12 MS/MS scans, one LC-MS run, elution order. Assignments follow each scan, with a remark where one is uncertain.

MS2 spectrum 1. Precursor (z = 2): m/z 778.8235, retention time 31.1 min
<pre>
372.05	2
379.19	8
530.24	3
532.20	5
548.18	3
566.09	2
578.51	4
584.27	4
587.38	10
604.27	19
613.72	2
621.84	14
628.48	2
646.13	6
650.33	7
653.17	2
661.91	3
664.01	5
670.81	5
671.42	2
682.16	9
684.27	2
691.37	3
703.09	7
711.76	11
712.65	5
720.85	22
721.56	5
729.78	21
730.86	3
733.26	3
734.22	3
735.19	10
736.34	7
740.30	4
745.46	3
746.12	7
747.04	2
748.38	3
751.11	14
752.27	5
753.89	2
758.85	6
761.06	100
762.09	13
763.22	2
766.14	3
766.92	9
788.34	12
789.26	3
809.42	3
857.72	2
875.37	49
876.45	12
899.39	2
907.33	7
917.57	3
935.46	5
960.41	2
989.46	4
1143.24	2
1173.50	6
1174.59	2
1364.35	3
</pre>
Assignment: ESS[Phospho]PSNSPSPQGFR, 0.98
Organism: Mus musculus; Precursor neutral mass: 1555.632 Da; Order not shown by the fragments: E1-S2, P4-S5, P10-Q11, G12-R14
Assigned peaks: [(379.19, "y3 +GFR"), (604.27, "y5 +PQ"), (691.37, "y6 +S"), (788.34, "y7 +P"), (875.37, "y8 +S"), (989.46, "y9 +N"), (1173.50, "y11 +PS"), (587.38, "y11^2"), (670.81, "y12^2 +S[Phospho]"), (682.16, "b6"), (621.84, "y12-H3PO4^2"), (584.27, "b6-H3PO4"), (751.11, "b7-H2O"), (729.78, "precursor-H3PO4^2"), (789.26, "y7+i"), (876.45, "y8+i"), (1174.59, "y11+i")]

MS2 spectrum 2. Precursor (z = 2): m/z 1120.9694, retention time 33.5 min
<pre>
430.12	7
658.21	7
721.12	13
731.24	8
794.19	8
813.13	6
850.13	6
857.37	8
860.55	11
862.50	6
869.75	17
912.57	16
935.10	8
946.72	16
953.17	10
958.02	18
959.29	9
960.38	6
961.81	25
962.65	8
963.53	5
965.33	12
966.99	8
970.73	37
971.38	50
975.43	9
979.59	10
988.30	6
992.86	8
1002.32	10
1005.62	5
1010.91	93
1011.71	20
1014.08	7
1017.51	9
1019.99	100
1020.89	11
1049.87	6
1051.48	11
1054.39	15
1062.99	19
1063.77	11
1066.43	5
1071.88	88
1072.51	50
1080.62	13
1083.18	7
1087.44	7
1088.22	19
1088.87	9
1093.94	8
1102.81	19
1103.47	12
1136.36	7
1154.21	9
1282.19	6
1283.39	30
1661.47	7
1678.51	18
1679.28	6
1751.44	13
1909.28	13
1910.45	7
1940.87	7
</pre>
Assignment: VSDC[Carbamidomethyl]TPAVEKPVSDADAS[Phospho]EPS, 0.45; else VSDC[Carbamidomethyl]TPAVEKPVS[Phospho]DADASEPS, 0.45
Organism: Mus musculus; Precursor neutral mass: 2239.924 Da
Assigned peaks (best match): [(958.02, "y9"), (1154.21, "y11 +PV"), (1282.19, "y12 +K"), (1678.51, "y16"), (731.24, "b7"), (1087.44, "b10 +VEK"), (1283.39, "b12 +PV"), (658.21, "y7-H3PO4"), (1136.36, "y11-H2O"), (1661.47, "y16-NH3"), (813.13, "b8-NH3"), (1940.87, "b19-H3PO4"), (971.38, "b19-H3PO4^2"), (1010.91, "b19-H2O^2"), (959.29, "b9 or y10-H3PO4"), (1071.88, "precursor-H3PO4^2")]

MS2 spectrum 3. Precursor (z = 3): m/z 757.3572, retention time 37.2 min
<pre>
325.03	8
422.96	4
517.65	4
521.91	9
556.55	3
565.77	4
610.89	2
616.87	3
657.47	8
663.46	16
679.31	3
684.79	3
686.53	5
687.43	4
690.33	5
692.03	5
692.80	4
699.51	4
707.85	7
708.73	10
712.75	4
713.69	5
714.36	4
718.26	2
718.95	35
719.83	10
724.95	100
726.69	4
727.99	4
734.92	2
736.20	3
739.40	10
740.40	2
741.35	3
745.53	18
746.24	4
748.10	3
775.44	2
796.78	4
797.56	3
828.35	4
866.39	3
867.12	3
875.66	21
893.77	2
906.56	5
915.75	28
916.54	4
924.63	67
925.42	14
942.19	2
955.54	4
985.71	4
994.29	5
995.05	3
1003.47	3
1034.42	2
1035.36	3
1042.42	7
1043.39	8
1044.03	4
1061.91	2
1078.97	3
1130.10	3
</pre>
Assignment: IAGT[Phospho]PGTGGRLS[Phospho]PENNQVLTK, 0.95
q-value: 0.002; Organism: Mus musculus; Precursor neutral mass: 2269.050 Da; Order not shown by the fragments: G3-T4, P5-S12, N15-V18, L19-K21
Assigned peaks: [(1042.42, "y9"), (521.91, "y9^2"), (924.63, "y17^2"), (1043.39, "y19^2 +GT[Phospho]"), (1078.97, "y20^2 +A"), (663.46, "b13^2"), (727.99, "b14^2 +E"), (955.54, "b18^2"), (748.10, "y14-H3PO4^2"), (915.75, "y17-H2O^2"), (325.03, "b4-H3PO4"), (565.77, "b12-H3PO4^2"), (718.95, "b14-H2O^2"), (875.66, "y17-H3PO4^2 or y16^2"), (724.95, "precursor-H3PO4^3")]

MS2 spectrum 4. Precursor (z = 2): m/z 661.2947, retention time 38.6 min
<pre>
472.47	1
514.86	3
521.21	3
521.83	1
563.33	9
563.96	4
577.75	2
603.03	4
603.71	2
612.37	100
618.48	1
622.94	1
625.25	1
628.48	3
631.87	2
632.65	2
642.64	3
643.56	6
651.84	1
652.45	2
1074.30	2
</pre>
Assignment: S[Phospho]LS[Phospho]VERLETK, 0.65; else S[Phospho]LSVERLET[Phospho]K, 0.20
Organism: Mus musculus; Precursor neutral mass: 1320.575 Da
Assigned peaks (best match): [(521.21, "y8^2"), (628.48, "y5-H2O"), (612.37, "precursor-H3PO4^2")]

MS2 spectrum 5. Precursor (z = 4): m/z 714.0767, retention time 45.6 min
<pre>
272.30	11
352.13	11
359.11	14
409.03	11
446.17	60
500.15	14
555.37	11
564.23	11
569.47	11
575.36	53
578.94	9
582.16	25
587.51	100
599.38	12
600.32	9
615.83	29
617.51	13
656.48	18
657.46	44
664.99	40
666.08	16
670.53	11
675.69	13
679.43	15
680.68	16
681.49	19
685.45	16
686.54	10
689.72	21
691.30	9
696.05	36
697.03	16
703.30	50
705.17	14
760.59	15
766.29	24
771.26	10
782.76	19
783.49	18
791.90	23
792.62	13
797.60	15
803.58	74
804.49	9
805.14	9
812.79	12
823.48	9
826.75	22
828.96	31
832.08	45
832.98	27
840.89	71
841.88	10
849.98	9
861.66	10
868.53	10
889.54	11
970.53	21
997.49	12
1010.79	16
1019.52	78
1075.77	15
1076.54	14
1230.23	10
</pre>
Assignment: S[Phospho]PLLSASHSGNVT[Phospho]PTAPPYLQESSPR, 0.25; else SPLLSASHS[Phospho]GNVT[Phospho]PTAPPYLQESSPR, 0.20; else SPLLSAS[Phospho]HSGNVT[Phospho]PTAPPYLQESSPR, 0.10; else SPLLS[Phospho]ASHSGNVT[Phospho]PTAPPYLQESSPR, 0.10; else anything else, 0.35
Precursor neutral mass: 2852.278 Da
Assigned peaks (best match): [(272.30, "y2 +PR"), (359.11, "y3 +S"), (446.17, "y4 +S"), (575.36, "y5 +E"), (703.30, "y6 +Q"), (352.13, "y6^2"), (587.51, "y10^2"), (615.83, "b12^2"), (840.89, "b16^2"), (889.54, "b17^2 +P"), (1019.52, "b19^2 +PY"), (657.46, "b13-H3PO4^2"), (791.90, "b16-H3PO4^2"), (832.08, "b16-H2O^2"), (970.53, "b19-H3PO4^2"), (812.79, "y14^2 or y15-H3PO4^2"), (689.72, "precursor-H3PO4^4")]

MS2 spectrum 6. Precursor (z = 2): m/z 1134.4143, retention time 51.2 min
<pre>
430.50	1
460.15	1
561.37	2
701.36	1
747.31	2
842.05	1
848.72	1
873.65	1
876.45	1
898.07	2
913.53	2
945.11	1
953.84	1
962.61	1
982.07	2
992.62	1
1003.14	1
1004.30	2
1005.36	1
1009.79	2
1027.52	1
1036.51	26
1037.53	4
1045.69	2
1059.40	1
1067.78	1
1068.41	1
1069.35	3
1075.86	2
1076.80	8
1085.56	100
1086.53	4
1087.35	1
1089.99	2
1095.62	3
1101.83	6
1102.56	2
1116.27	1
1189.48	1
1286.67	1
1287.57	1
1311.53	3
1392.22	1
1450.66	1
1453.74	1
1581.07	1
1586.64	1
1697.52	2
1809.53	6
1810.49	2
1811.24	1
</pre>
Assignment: YYEEDS[Phospho]DS[Phospho]DKEWMAALR, 0.50; else YY[Phospho]EEDSDS[Phospho]DKEWMAALR, 0.40; else Y[Phospho]YEEDSDS[Phospho]DKEWMAALR, 0.10
Organism: Mus musculus; Precursor neutral mass: 2266.814 Da
Assigned peaks (best match): [(1102.56, "y9-NH3"), (1085.56, "precursor-H3PO4^2")]

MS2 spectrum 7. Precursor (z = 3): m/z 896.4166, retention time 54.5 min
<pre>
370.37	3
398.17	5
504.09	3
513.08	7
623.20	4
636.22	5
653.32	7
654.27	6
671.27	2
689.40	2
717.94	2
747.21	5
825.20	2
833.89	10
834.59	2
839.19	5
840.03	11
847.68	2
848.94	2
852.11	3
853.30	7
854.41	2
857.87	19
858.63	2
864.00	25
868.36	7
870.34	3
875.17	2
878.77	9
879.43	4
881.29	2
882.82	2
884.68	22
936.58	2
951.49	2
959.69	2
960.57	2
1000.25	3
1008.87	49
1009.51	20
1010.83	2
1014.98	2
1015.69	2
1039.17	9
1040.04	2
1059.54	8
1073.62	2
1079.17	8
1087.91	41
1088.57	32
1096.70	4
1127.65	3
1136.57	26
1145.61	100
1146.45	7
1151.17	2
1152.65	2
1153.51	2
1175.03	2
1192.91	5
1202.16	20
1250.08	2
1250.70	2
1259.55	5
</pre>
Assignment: GLNLDGTPALSTLGGFS[Phospho]PASKPSS[Phospho]PR, 0.65; else GLNLDGTPALSTLGGFS[Phospho]PASKPS[Phospho]SPR, 0.15; else GLNLDGTPALS[Phospho]TLGGFSPASKPSS[Phospho]PR, 0.05; else GLNLDGTPALSTLGGFSPAS[Phospho]KPSS[Phospho]PR, 0.05
Organism: Mus musculus; Precursor neutral mass: 2686.228 Da
Assigned peaks (best match): [(623.20, "y5"), (868.36, "y16^2"), (1008.87, "y19^2 +PAL"), (1059.54, "y20^2 +T"), (1087.91, "y21^2 +G"), (1145.61, "y22^2 +D"), (1202.16, "y23^2 +L"), (398.17, "b4"), (513.08, "b5 +D"), (671.27, "b7 +GT"), (839.19, "b9 +PA"), (1136.57, "y22-H2O^2"), (833.89, "y24-H2O^3 or y24-NH3^3"), (1039.17, "b11 or y21-H3PO4^2"), (1079.17, "y21-H2O^2 or y21-NH3^2"), (864.00, "precursor-H3PO4^3")]

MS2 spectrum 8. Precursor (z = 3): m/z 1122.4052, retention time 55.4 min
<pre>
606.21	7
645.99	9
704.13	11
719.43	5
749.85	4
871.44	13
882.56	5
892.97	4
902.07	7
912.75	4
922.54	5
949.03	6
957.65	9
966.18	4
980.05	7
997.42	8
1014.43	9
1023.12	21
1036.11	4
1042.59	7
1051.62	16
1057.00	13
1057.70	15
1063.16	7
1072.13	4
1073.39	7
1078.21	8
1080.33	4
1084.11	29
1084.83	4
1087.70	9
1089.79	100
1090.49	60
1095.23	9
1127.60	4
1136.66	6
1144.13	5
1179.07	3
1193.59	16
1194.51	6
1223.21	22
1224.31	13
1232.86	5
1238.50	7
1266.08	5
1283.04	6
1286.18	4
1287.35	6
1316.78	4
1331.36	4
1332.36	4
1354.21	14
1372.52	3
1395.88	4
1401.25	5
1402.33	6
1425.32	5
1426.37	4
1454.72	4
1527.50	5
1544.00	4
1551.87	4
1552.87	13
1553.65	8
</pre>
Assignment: MEGMDDDAEDRMS[Phospho]YLTAMGADYLSC[Carbamidomethyl]DS[Phospho]R, 0.40; else MEGMDDDAEDRMS[Phospho]YLTAMGADYLS[Phospho]C[Carbamidomethyl]DSR, 0.25; else MEGMDDDAEDRMSYLT[Phospho]AMGADYLSC[Carbamidomethyl]DS[Phospho]R, 0.05; else MEGMDDDAEDRMSY[Phospho]LTAMGADYLSC[Carbamidomethyl]DS[Phospho]R, 0.05; else anything else, 0.25
Precursor neutral mass: 3364.194 Da
Assigned peaks (best match): [(704.13, "y5"), (980.05, "y7 +YL"), (1095.23, "y8 +D"), (1223.21, "y10 +GA"), (1354.21, "y11 +M"), (1425.32, "y12 +A"), (1552.87, "y26^2"), (1193.59, "b21^2"), (1331.36, "b23^2 +YL"), (606.21, "y5-H3PO4"), (1078.21, "y8-NH3"), (871.44, "b15-H3PO4^2"), (957.65, "b17-H3PO4^2"), (1023.12, "b18-H3PO4^2"), (1051.62, "b19-H3PO4^2"), (997.42, "b17-H2O^2 or y8-H3PO4"), (1089.79, "precursor-H3PO4^3"), (1224.31, "y10+i"), (1426.37, "y12+i")]

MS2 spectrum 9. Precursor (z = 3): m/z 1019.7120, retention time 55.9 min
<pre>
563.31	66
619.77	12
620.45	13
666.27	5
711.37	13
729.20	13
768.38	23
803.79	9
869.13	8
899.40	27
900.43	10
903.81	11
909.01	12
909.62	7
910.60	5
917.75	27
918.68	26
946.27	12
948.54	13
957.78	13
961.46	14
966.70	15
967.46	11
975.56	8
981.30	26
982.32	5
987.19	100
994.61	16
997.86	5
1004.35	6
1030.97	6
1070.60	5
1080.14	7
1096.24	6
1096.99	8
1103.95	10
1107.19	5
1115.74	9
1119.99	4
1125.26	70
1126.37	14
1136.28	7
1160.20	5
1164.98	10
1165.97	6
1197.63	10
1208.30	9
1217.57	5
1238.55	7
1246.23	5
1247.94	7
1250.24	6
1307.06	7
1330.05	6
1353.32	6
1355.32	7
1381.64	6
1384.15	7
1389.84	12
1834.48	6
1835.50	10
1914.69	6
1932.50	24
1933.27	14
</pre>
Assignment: GSEEYYS[Phospho]FHES[Phospho]DLDLPEMGSGSMSSR, 0.85; else anything else, 0.15
Organism: Mus musculus; Precursor neutral mass: 3056.114 Da; Order not shown by the fragments: G1-Y6, S7-D14, P16-E17, G21-M23, S24-R26
Assigned peaks: [(711.37, "y7"), (768.38, "y8 +G"), (899.40, "y9 +M"), (1125.26, "y11 +PE"), (563.31, "y11^2"), (1238.55, "y12 +L"), (619.77, "y12^2"), (729.20, "b6"), (1932.50, "b15"), (1080.14, "b17^2 +PE"), (1217.57, "b20^2 +MGS"), (1355.32, "b23^2 +GSM"), (803.79, "b13-H3PO4^2"), (1914.69, "b15-H2O"), (917.75, "b15-H3PO4^2"), (957.78, "b15-H2O^2"), (1030.97, "b17-H3PO4^2"), (1096.24, "b18-H3PO4^2"), (1136.28, "b18-H2O^2"), (966.70, "b16-H3PO4^2 or b15^2"), (1164.98, "y20^2 or b19-H2O^2"), (987.19, "precursor-H3PO4^3"), (900.43, "y9+i"), (1126.37, "y11+i")]

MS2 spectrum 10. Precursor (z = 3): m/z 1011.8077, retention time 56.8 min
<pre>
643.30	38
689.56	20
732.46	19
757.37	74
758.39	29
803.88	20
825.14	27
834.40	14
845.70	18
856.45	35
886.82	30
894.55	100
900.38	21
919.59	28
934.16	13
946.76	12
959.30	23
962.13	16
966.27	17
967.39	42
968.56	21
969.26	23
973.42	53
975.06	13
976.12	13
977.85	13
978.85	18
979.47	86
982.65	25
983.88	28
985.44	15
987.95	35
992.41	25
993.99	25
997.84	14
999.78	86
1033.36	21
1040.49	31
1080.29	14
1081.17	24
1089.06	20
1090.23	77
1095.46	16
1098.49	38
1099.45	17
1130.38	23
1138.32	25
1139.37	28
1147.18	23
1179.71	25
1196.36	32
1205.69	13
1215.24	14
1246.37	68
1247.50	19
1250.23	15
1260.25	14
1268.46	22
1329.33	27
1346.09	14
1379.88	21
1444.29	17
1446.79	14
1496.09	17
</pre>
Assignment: DRSSGTASS[Phospho]VAFT[Phospho]PLQGLEIVNPQAAEK, 0.20; else DRSSGTAS[Phospho]SVAFT[Phospho]PLQGLEIVNPQAAEK, 0.15; else DRS[Phospho]SGTASSVAFT[Phospho]PLQGLEIVNPQAAEK, 0.15; else DRSS[Phospho]GTASSVAFT[Phospho]PLQGLEIVNPQAAEK, 0.15; else anything else, 0.35
Precursor neutral mass: 3032.401 Da
Assigned peaks (best match): [(643.30, "y6"), (757.37, "y7 +N"), (856.45, "y8 +V"), (1098.49, "y10 +EI"), (803.88, "y15^2"), (894.55, "y16^2 +T[Phospho]"), (973.42, "y27^3"), (1246.37, "b12"), (1033.36, "b19^2"), (1196.36, "b22^2 +IVN"), (1379.88, "b26^2"), (1444.29, "b27^2 +E"), (834.40, "b16-H3PO4^2"), (919.59, "b18-H3PO4^2"), (983.88, "b19-H3PO4^2"), (1040.49, "b20-H3PO4^2"), (1090.23, "b21-H3PO4^2"), (1147.18, "b22-H3PO4^2"), (979.47, "precursor-H3PO4^3"), (758.39, "y7+i"), (1247.50, "b12+i")]

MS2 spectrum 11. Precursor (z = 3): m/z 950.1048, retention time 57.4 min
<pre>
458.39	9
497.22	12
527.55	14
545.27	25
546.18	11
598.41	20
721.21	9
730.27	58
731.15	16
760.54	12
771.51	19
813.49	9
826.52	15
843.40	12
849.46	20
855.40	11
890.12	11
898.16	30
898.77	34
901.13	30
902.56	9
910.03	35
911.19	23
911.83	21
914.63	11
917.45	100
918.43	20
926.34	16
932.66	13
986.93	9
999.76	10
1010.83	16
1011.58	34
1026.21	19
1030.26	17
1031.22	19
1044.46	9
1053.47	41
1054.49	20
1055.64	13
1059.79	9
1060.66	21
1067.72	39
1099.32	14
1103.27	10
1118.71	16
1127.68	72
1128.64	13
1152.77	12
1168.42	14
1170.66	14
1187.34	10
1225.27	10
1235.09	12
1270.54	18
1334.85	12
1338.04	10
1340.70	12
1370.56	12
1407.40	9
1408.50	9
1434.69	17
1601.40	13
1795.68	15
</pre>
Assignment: LHYT[Phospho]PPLQS[Phospho]PITDGDPLLGQSPWR, 0.95
Organism: Mus musculus; Precursor neutral mass: 2847.293 Da; Order not shown by the fragments: L1-T4, P5-Q8, P10-I11, D13-G14, P16-L17, G19-Q20, P22-W23
Assigned peaks: [(458.39, "y3 +PWR"), (545.27, "y4 +S"), (730.27, "y6 +GQ"), (843.40, "y7 +L"), (1053.47, "y9 +PL"), (1168.42, "y10 +D"), (1340.70, "y12 +DG"), (721.21, "y13^2 +T"), (826.52, "y15^2 +PI"), (910.03, "y16^2 +S[Phospho]"), (1127.68, "y20^2"), (1407.40, "b11"), (1795.68, "b15"), (898.77, "b15^2"), (1059.79, "b18^2 +PLL"), (1152.77, "b20^2 +GQ"), (1338.04, "b23^2 +SPW"), (901.13, "y16-H2O^2"), (497.22, "b4-H3PO4"), (1099.32, "b9-H3PO4"), (849.46, "b15-H3PO4^2"), (1010.83, "b18-H3PO4^2"), (917.45, "precursor-H3PO4^3"), (546.18, "y4+i"), (731.15, "y6+i"), (1054.49, "y9+i"), (1408.50, "b11+i")]

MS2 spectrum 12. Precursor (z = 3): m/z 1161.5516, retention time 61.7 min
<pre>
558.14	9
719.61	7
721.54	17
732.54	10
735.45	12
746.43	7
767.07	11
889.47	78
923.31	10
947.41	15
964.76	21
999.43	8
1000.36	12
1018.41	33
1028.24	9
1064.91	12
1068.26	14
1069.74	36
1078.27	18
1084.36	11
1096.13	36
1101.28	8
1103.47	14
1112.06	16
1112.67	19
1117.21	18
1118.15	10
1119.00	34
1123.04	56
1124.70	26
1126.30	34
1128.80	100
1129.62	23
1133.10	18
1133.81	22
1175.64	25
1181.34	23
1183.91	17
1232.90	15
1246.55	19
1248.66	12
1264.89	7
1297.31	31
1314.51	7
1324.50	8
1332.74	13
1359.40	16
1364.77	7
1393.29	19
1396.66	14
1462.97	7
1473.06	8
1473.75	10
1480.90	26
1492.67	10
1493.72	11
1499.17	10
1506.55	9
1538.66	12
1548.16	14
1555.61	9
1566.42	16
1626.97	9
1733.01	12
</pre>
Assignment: T[Phospho]LLVNC[Carbamidomethyl]QNKSLSQS[Phospho]FENLLDEPAYGLIQK, 0.30; else T[Phospho]LLVNC[Carbamidomethyl]QNKSLS[Phospho]QSFENLLDEPAYGLIQK, 0.15; else TLLVNC[Carbamidomethyl]QNKS[Phospho]LSQS[Phospho]FENLLDEPAYGLIQK, 0.15; else T[Phospho]LLVNC[Carbamidomethyl]QNKS[Phospho]LSQSFENLLDEPAYGLIQK, 0.10; else anything else, 0.30
Precursor neutral mass: 3481.633 Da
Assigned peaks (best match): [(558.14, "y5"), (721.54, "y6 +Y"), (889.47, "y8 +PA"), (1018.41, "y9 +E"), (1246.55, "y11 +LD"), (1473.75, "y13 +NL"), (1123.04, "y19^2"), (1101.28, "y28^3"), (719.61, "b12^2"), (1119.00, "b18^2"), (1175.64, "b19^2 +L"), (1232.90, "b20^2 +D"), (1462.97, "b24^2"), (1548.16, "b26^2 +GL"), (1069.74, "b18-H3PO4^2"), (1126.30, "b19-H3PO4^2"), (1183.91, "b20-H3PO4^2"), (1248.66, "b21-H3PO4^2"), (1332.74, "b23-H3PO4^2"), (1499.17, "b26-H3PO4^2"), (1555.61, "b27-H3PO4^2"), (1297.31, "b22-H3PO4^2 or b21^2"), (1538.66, "y26^2 or a13"), (1128.80, "precursor-H3PO4^3")]

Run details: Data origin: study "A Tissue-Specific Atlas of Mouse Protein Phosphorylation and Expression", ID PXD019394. The biological source of the sample is Mus musculus. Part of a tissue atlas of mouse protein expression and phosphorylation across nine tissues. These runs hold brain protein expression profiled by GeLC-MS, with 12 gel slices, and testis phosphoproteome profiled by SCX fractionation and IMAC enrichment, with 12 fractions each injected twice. Sample details: run type: fraction series; material: testis; extract: phosphopeptides, SCX-IMAC enrichment; fraction: 4. Digestion was done with trypsin. Which instrument and fragmentation? LTQ Orbitrap and CID. Fragment masses are of low resolution, good to about 0.5 m/z.